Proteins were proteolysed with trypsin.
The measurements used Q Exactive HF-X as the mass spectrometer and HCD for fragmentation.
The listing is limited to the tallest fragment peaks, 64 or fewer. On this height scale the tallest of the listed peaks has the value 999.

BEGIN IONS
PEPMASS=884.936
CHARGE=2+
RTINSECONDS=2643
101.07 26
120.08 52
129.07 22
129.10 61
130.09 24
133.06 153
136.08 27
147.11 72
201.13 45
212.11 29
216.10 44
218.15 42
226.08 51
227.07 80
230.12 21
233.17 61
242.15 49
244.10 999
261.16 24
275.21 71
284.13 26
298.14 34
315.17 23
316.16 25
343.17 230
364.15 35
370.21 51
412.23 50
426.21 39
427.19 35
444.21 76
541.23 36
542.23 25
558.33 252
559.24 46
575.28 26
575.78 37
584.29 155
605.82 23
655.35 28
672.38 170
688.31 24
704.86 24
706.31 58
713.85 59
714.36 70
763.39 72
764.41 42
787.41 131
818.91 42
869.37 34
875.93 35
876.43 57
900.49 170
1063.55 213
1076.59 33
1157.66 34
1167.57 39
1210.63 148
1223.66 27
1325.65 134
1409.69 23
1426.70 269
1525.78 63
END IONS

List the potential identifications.
DQVTDFYLDNPGEKK
ID confidence: 0.99
Alternatives: none found

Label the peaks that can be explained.
147.11 -> y_1, 275.21 -> y_2, 558.33 -> y_5, 672.38 -> y_6, 787.41 -> y_7, 900.49 -> y_8, 1063.55 -> y_9, 1210.63 -> y_10, 605.82 -> y_10++, 1325.65 -> y_11, 1426.70 -> y_12, 713.85 -> y_12++, 1525.78 -> y_13, 763.39 -> y_13++, 244.10 -> b_2, 343.17 -> b_3, 444.21 -> b_4, 559.24 -> b_5, 706.31 -> b_6, 869.37 -> b_7, 129.10 -> y_1-H2O, 130.09 -> y_1-NH3, 655.35 -> y_6-NH3, 818.91 -> y_14-NH3++, 226.08 -> b_2-H2O, 227.07 -> b_2-NH3, 427.19 -> b_4-NH3, 541.23 -> b_5-H2O, 688.31 -> b_6-H2O, 216.10 -> a_2, 315.17 -> a_3, 875.93 -> prec-H2O++, 201.13 -> int. VT, 212.11 -> int. NP, 284.13 -> int. PGE, 298.14 -> int. VTD-H2O, 316.16 -> int. VTD, 364.15 -> int. TDF, 412.23 -> int. PGEK, 101.07 -> Q immonium, 120.08 -> F immonium, 136.08 -> Y immonium, 714.36 -> y_12++ iso1, 876.43 -> prec-H2O++ iso1

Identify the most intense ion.
mz=244.10; ion=b_2; description=the first 2 residues (DQ), charge 1+